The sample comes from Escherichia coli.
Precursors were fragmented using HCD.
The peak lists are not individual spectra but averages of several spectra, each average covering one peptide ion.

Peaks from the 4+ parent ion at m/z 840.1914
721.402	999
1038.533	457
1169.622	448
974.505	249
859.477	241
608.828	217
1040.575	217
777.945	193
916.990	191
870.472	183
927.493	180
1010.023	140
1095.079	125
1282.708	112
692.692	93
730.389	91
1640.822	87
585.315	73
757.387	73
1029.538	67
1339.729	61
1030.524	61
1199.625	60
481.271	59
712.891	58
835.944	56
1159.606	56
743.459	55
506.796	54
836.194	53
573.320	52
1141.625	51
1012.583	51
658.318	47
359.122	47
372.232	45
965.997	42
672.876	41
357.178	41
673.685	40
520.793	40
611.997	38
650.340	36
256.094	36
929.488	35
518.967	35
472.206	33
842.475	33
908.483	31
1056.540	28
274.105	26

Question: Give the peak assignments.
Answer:
b(3)-H2O	256.094
b(3)	274.105
internal LGAD	357.178
internal GADD	359.122
y(6)²⁺	372.232
y(12)³⁺	481.271
y(13)³⁺	518.967
b(10)²⁺	520.793
y(14)³⁺	573.320
b(11)²⁺	585.315
y(10)²⁺	608.828
b(6)	658.318
y(11)²⁺	672.876
y(17)³⁺	673.685
y(18)³⁺	692.692
y(12)-NH3²⁺	712.891
y(12)²⁺	721.402
y(19)³⁺	730.389
y(6)	743.459
b(7)	757.387
y(13)²⁺	777.945
p-NH3⁴⁺	835.944
p-NH3⁴⁺ M+1	836.194
a(8)	842.475
y(14)²⁺	859.477
b(8)	870.472
y(15)-NH3²⁺	908.483
y(15)²⁺	916.990
b(9)	927.493
y(16)-NH3²⁺	965.997
y(16)²⁺	974.505
y(17)²⁺	1010.023
a(10)	1012.583
y(18)-H2O²⁺	1029.538
y(18)²⁺	1038.533
b(10)	1040.575
y(19)²⁺	1095.079
a(11)	1141.625
y(20)²⁺	1159.606
b(11)	1169.622
y(10)-NH3	1199.625
b(12)	1282.708
b(13)	1339.729
b(16)	1640.822

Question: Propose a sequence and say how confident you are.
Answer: GSELDRVLGLELGADDYLPKPFNDRELVAR [99%]

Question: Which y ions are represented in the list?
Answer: y6, y10, y11, y12, y13, y14, y15, y16, y17, y18, y19 and y20.

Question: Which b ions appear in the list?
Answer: b3, b6, b7, b8, b9, b10, b11, b12, b13 and b16.

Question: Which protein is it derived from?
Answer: Transcriptional regulatory protein CpxR (cpxR, P0AE88), residues 81 to 110.